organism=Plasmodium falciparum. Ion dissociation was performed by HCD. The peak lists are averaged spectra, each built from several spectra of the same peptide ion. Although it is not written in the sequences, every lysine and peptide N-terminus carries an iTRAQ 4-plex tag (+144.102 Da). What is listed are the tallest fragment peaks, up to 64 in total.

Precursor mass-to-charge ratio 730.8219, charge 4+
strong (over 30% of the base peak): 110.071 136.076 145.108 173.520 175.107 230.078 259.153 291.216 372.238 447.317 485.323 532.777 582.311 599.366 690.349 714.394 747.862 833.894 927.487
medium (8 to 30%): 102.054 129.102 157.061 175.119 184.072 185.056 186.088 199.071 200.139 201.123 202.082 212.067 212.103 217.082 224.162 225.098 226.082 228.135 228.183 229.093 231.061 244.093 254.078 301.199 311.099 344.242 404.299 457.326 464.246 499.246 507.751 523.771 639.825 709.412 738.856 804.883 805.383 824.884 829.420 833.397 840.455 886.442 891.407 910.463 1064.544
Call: NILNDDGSS[Phospho]DGNDTDVHSMFDRK
Match confidence: possible, 55%
Alternative assignments: NILNDDGS[Phospho]SDGNDTDVHSMFDRK (possible, 45%)
Explained peaks, assuming the first: 110.07 [immonium H], 145.11 [whole tag], 199.07 [internal-DT-H2O], 200.14 [internal-LN-CO], 202.08 [internal-ND-CO], 217.08 [internal-DT], 224.16 [y(2)++], 225.10 [internal-HS], 228.14 [internal-LN], 230.08 [internal-ND], 231.06 [internal-DD], 259.15 [b(1)], 291.22 [y(1)], 344.24 [a(2)], 372.24 [b(2)], 447.32 [y(2)], 457.33 [a(3)], 464.25 [y(6)++], 485.32 [b(3)], 523.77 [y(7)-H2O++], 532.78 [y(7)++], 582.31 [y(8)++], 599.37 [b(4)], 639.83 [y(9)++], 690.35 [y(10)++], 709.41 [y(4)], 714.39 [b(5)], 738.86 [y(11)-H2O++], 747.86 [y(11)++], 804.88 [y(12)++], 805.38 [y(12)++ iso1], 824.88 [y(13)-NH3++], 829.42 [b(6)], 833.40 [y(13)++], 833.89 [y(13)++ iso1], 840.46 [y(5)], 886.44 [b(7)], 910.46 [y(6)-NH3], 927.49 [y(6)], 1064.54 [y(7)]